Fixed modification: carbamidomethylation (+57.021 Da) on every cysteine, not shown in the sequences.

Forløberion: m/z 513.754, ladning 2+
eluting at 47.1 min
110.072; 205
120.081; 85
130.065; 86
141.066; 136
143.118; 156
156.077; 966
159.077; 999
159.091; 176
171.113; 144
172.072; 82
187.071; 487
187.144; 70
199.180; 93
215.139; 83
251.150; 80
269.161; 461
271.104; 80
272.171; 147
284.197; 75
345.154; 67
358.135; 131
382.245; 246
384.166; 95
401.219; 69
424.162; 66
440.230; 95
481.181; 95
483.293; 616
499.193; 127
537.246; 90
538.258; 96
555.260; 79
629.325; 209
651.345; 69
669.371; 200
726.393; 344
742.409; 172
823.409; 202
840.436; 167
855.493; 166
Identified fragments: 156.08 y1 +H, 269.16 y2 +L, 382.25 y3 +L, 483.29 y4 +T, 669.37 y5 +W, 726.39 y6 +G, 840.44 y7 +N, 187.07 b2 +DA, 358.14 b4 +NG, 251.15 y2-H2O, 823.41 y7-NH3, 159.08 a2, 172.07 int NG, 187.14 int TL-CO, 215.14 int TL, 345.15 int GWT, 401.22 int WTL, 110.07 H immonium, 159.09 W immonium
Peptide candidates:
1. DANGWTLLH, probability 99%
Modifications: none
Calculated monoisotopic mass: 1025.4930 Da
Share of listed intensity explained: 71%
Bond coverage: 7 of 8
Organism: Homo sapiens
Precursor neutral mass: 1025.493 Da
Order not fixed by the main ion series: D1-A2

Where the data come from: The sample comes from Homo sapiens. The experiment used HCD for fragmentation.